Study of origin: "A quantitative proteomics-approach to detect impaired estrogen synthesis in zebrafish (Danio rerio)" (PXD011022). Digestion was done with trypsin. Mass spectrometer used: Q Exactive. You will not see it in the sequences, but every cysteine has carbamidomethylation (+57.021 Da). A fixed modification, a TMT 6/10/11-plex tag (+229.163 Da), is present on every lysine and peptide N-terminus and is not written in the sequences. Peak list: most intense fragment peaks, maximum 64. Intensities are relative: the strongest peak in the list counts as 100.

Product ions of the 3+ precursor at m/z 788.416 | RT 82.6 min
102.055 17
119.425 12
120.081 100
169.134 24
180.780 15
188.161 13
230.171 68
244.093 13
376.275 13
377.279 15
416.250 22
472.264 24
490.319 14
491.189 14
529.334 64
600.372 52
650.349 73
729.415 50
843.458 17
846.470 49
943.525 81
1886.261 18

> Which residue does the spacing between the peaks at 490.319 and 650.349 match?
Spacing 160.030 -> cysteine (C) with carbamidomethylation, residue mass 160.031.

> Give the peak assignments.
376.275,y1 +K
490.319,y2 +N
650.349,y3 +C
846.470,y5 +PV
943.525,y6 +P
472.264,y6^2+
416.250,b1 +W
529.334,b2 +I
600.372,b3 +A
729.415,b4 +E
843.458,b5 +N
244.093,int(EN)
102.055,E immonium
120.081,F immonium
230.171,whole tag

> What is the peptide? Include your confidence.
WIAENETSFLPPVCNK
Estimated confidence: secure, 99%

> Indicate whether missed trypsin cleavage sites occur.
There are none.